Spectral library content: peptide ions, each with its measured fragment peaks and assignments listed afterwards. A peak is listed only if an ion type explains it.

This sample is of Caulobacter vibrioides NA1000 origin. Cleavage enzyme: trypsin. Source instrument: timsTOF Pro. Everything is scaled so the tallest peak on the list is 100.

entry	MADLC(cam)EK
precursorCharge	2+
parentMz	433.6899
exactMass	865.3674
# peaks
{290.1119, 18} = a3
{300.1574, 5} = int. ADL
{436.1836, 18} = y3
{549.2703, 78} = y4
{664.2958, 43} = y5
{718.3034, 5} = y6-NH3
{735.3311, 100} = y6
//
Probability correct: 0.95

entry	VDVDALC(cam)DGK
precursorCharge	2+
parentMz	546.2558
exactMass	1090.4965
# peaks
{215.0997, 4} = b2
{286.1388, 8} = int. VDA
{330.1290, 4} = int. DVD
{401.1634, 19} = int. DVDA
{430.2045, 4} = y8-H2O++
{439.2076, 5} = y8++
{479.1914, 59} = y4
{500.2320, 8} = b5
{537.7437, 6} = prec-NH3++
{574.2671, 4} = y5-H2O
{592.2706, 44} = y5
{663.3096, 77} = y6
{778.3377, 100} = y7
{877.4058, 74} = y8
{992.4342, 81} = y9
//
Probability correct: 0.99

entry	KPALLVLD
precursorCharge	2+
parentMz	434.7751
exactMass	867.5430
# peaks
{226.1582, 6} = b2
{382.2812, 9} = a4
{393.2567, 6} = b4-NH3
{395.2649, 9} = int. PALL
{410.2725, 35} = b4
{495.3667, 4} = a5
{523.3583, 100} = b5
{594.4286, 10} = a6
{604.4260, 5} = b6-H2O
{622.4238, 36} = b6
{735.5212, 4} = b7
//
Probability correct: 0.85

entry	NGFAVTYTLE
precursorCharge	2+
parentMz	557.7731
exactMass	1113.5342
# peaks
{261.1415, 100} = y2
{301.1266, 18} = b3-H2O
{302.1092, 34} = b3-NH3
{319.1414, 63} = b3
{375.2023, 18} = int. GFAV
{390.1740, 84} = b4
{472.2167, 75} = b5-NH3
{562.2934, 17} = a6
{572.2789, 30} = b6-H2O
{573.2700, 34} = b6-NH3
{590.2910, 22} = b6
{626.2916, 44} = y5
{725.3677, 49} = y6
{735.3367, 30} = b7-H2O
{736.3173, 19} = b7-NH3
{753.3470, 43} = b7
{854.4041, 27} = b8
//
Probability correct: 0.99